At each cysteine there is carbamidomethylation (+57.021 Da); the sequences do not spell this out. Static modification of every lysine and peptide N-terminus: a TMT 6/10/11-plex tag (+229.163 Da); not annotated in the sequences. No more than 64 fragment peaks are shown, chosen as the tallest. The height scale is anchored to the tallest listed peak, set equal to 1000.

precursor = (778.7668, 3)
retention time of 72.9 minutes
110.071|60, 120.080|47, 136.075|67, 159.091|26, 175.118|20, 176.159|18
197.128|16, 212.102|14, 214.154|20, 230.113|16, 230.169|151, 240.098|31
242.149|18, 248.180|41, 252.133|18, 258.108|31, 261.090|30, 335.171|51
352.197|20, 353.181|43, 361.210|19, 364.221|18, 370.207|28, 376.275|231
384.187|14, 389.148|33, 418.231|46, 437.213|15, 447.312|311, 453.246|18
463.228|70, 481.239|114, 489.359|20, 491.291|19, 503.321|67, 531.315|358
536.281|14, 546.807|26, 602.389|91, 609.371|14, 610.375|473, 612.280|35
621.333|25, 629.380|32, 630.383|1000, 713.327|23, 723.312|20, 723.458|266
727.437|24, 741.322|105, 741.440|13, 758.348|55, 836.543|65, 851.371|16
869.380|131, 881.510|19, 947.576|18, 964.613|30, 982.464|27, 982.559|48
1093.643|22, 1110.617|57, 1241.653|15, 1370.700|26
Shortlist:
#1 MGLVPPGTQMEQLLYAK | 99%
Formula: C100[13C]8H178N22[15N]2O28S2; Explained intensity: 79%; Cleavages seen: 15 of 16; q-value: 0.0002; From protein: Sideroflexin-2 (Sfxn2, Q925N2); Neutral mass: 2333.279 Da
Peaks accounted for:
Imm-Y 136.075
int. VP 197.128
int. TQ-H2O 212.102
int. QL-CO 214.154
int. TQ 230.113
intact tag 230.169
int. EQ-H2O 240.098
int. QL 242.149
int. PPG 252.133
int. EQ 258.108
int. ME 261.090
int. PPGT 353.181
b1 361.210
y1 376.275
int. PGTQ 384.187
int. QME 389.148
b2 418.231
y2 447.312
int. PPGTQ 481.239
a3 503.321
b3 531.315
a4 602.389
y3 610.375
int. PPGTQM 612.280
b4 630.383
y4 723.458
b5 727.437
y5 836.543
b7 881.510
y6-NH3 947.576
b8 982.559
y7 1093.643
b9 1110.617
b10 1241.653
b11 1370.700

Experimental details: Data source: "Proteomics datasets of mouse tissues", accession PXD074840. In terms of species, the sample is from Mus musculus. Recorded for this sample: strain: C57BL/6N; sex: male and female mixed in TMT set. The proteins had been digested by trypsin. Spectra from Orbitrap Exploris 240, fragmentation method HCD.